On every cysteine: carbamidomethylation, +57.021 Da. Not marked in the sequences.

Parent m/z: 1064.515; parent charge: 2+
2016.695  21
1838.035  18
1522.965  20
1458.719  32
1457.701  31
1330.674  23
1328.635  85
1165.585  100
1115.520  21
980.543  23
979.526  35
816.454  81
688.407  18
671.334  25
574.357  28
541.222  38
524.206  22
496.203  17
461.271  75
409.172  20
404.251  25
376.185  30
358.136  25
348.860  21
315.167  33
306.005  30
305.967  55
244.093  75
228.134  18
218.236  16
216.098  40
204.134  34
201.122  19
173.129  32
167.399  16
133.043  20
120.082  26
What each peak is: 204.134 y2, 404.251 y4, 461.271 y5, 574.357 y6, 688.407 y7, 816.454 y9, 979.526 y10, 1165.585 y12, 1328.635 y13, 1457.701 y14, 201.122 b2, 315.167 b3, 671.334 b6, 541.222 b5-NH3, 173.129 a2, 216.098 int. NE-CO, 228.134 int. IN, 244.093 int. NE, 358.136 int. NEN
Candidate: SINENLEYGEYGANLGSLGK - confident
Theoretical neutral mass: 2127.0120 Da | Intensity explained: 66% | Bonds covered: 12 of 19 | Protein match: Membrane protein (CD630_12840, Q18BE5) | Organism: Clostridioides difficile

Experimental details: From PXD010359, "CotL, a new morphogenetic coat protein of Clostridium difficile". Species sampled: Clostridioides difficile 630. Proteins were cut into peptides with trypsin. Instrument and fragmentation method: Q Exactive HF, HCD.